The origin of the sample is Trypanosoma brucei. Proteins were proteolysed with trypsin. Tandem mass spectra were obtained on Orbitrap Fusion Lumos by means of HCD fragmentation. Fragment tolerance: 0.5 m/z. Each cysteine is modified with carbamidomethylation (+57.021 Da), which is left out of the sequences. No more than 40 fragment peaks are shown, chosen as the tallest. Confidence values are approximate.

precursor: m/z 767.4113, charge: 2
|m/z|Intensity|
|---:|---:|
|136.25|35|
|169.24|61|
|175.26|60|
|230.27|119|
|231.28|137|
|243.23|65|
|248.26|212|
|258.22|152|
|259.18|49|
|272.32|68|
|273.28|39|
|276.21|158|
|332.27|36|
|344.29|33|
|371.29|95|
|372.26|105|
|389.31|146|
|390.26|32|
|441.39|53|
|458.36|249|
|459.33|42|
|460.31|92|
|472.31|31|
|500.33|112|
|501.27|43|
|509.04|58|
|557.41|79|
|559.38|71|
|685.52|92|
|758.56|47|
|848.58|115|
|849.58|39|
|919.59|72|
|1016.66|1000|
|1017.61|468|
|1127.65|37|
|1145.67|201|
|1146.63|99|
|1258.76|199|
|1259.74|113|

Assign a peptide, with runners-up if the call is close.
1. QFLEPAYQVPVSR	confident

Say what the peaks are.
175.26 (y1+ +R) | 458.36 (y4+ +PVS) | 557.41 (y5+ +V) | 685.52 (y6+ +Q) | 848.58 (y7+ +Y) | 919.59 (y8+ +A) | 460.31 (y8++) | 1016.66 (y9+ +P) | 509.04 (y9++) | 1145.67 (y10+ +E) | 1258.76 (y11+ +L) | 276.21 (b2+ +QF) | 389.31 (b3+ +L) | 344.29 (y3-NH3+) | 441.39 (y4-NH3+) | 1127.65 (y10-H2O+) | 258.22 (b2-H2O+) | 371.29 (b3-H2O+) | 372.26 (b3-NH3+) | 500.33 (b4-H2O+) | 248.26 (a2+) | 758.56 (precursor-H2O++) | 136.25 (imm(Y)) | 390.26 (b3+ 13C) | 459.33 (y4+ 13C) | 1017.61 (y9+ 13C) | 1146.63 (y10+ 13C) | 1259.74 (y11+ 13C)

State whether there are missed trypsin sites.
Zero.

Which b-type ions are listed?
b2 and b3.